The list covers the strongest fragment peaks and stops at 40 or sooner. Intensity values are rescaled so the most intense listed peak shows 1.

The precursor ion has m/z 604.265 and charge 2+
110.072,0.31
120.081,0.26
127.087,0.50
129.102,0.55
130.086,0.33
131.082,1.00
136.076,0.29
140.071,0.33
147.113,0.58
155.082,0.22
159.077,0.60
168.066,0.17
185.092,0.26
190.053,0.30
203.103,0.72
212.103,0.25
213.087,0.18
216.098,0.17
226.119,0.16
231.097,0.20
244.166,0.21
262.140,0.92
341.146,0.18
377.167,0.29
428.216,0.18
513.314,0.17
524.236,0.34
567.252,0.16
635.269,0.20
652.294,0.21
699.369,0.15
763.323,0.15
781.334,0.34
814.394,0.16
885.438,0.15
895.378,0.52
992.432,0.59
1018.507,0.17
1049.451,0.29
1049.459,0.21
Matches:
1. SAGPNEQFDDK - high
Modified residues: none | Matched intensity: 67% | Cleavages seen: 9 of 10 | Peptide ends: one end was not made by the enzyme | Order not fixed by the main ion series: S1-A2
Identified fragments: [(147.113, "y_1"), (262.140, "y_2"), (377.167, "y_3"), (524.236, "y_4"), (652.294, "y_5"), (781.334, "y_6"), (895.378, "y_7"), (992.432, "y_8"), (1049.451, "y_9"), (159.077, "b_2"), (216.098, "b_3"), (129.102, "y_1-H2O"), (130.086, "y_1-NH3"), (635.269, "y_5-NH3"), (763.323, "y_6-H2O"), (131.082, "a_2"), (127.087, "GP-CO internal"), (155.082, "GP internal"), (212.103, "PN internal"), (226.119, "AGP internal"), (341.146, "PNE internal"), (120.081, "F immonium")]

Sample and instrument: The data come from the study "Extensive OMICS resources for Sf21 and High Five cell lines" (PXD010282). The study covers Spodoptera frugiperda and Trichoplusia ni. Conditions of this sample: strain: Sf21; material: cells; extract: tryptic peptides, high pH reversed-phase prefractionated; method: MaxQuant Andromeda peak list, HCD FTMS. Digestion was done with trypsin. The software merged each recognised isotope cluster into one peak at charge 1.